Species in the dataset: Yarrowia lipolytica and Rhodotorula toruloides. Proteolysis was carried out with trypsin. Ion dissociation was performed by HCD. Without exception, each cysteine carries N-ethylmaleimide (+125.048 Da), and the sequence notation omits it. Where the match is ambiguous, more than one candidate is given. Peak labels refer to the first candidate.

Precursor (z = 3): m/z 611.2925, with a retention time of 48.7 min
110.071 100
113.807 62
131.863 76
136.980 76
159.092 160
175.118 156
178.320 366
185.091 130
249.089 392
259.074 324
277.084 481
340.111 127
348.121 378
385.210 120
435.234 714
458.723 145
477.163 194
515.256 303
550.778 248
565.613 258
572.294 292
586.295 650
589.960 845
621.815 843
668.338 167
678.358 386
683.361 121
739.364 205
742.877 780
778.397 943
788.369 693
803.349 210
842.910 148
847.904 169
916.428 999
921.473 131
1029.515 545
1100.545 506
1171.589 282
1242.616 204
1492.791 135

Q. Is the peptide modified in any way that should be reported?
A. Yes, this peptide has oxidation on M1.

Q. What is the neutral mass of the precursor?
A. Multiplying (m/z − 1.00728) by 3 gives a neutral mass of 1830.856 Da.

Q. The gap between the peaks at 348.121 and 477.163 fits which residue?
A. Between the peaks lies a gap of 129.042, matching glutamate (E), for which the residue mass is 129.043.

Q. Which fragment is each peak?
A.
110.07	immonium H
175.12	y1
249.09	a2
259.07	b2-H2O
277.08	b2
348.12	b3
385.21	int AELA
435.23	y3
458.72	y7++
477.16	b4
515.26	y8++
550.78	y9++
572.29	y4
586.30	y10++
589.96	prec-CH4SO+++
621.82	y11++
678.36	y12++
739.36	b8-CH4SO
742.88	y13++
778.40	y14++
788.37	y6
803.35	b8
842.91	y15++
916.43	b9
1029.52	y8
1100.55	y9
1171.59	y10
1242.62	y11

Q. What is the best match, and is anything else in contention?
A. M(ox)EAELAAAIQSEHPYR [0.99]

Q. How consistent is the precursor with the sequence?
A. Calc. m/z 611.2930, error -0.8 ppm.

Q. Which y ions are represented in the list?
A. y1, y3, y4, y6, y7, y8, y9, y10, y11, y12, y13, y14 and y15.